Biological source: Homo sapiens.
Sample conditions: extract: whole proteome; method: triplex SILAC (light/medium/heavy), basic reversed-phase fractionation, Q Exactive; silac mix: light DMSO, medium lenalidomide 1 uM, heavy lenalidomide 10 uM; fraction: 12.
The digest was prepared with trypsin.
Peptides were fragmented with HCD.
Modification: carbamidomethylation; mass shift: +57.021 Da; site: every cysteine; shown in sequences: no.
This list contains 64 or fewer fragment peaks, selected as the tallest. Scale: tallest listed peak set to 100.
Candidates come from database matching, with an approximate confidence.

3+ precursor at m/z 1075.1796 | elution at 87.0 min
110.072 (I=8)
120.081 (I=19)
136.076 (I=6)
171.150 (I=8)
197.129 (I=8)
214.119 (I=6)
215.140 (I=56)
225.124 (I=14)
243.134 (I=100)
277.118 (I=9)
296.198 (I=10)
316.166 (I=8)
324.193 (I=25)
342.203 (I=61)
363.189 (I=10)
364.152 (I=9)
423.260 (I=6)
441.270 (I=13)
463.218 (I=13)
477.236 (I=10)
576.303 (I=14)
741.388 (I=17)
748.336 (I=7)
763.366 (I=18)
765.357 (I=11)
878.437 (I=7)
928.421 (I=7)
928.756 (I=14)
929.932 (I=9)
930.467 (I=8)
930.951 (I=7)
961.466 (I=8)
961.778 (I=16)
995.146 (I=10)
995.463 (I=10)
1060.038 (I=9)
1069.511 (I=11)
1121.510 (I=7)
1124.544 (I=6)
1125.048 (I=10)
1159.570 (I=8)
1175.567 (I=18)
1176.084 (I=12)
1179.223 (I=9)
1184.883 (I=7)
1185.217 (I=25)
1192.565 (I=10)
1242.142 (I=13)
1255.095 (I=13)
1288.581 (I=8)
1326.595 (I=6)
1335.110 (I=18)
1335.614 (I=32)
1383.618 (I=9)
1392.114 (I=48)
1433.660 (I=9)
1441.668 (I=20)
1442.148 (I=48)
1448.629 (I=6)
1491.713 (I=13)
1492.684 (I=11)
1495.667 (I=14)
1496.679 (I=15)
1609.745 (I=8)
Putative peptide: ELVVNCCTEFIHLISSEANEICNKSEK - confident, 99%
Chemical formula: C135H219N37O48S3
Precursor error: +5.4 ppm
Bonds covered: 13 of 26
Taxon: Homo sapiens
Fragment annotation: 110.072: immonium H; 120.081: immonium F; 214.119: internal VN; 215.140: a(2); 225.124: b(2)-H2O; 243.134: b(2); 277.118: internal EF; 324.193: b(3)-H2O; 342.203: b(3); 363.189: y(3); 423.260: b(4)-H2O; 441.270: b(4); 748.336: y(13)++; 765.357: y(6); 878.437: y(7); 1060.038: y(18)++; 1069.511: precursor-NH3+++; 1121.510: y(9); 1124.544: y(19)++; 1125.048: y(19)++ isotope; 1192.565: y(10); 1255.095: y(21)++; 1326.595: y(22)-NH3++; 1335.110: y(22)++; 1335.614: y(22)++ isotope; 1383.618: y(23)-NH3++; 1392.114: y(23)++; 1441.668: y(24)++; 1495.667: y(13); 1496.679: y(13) isotope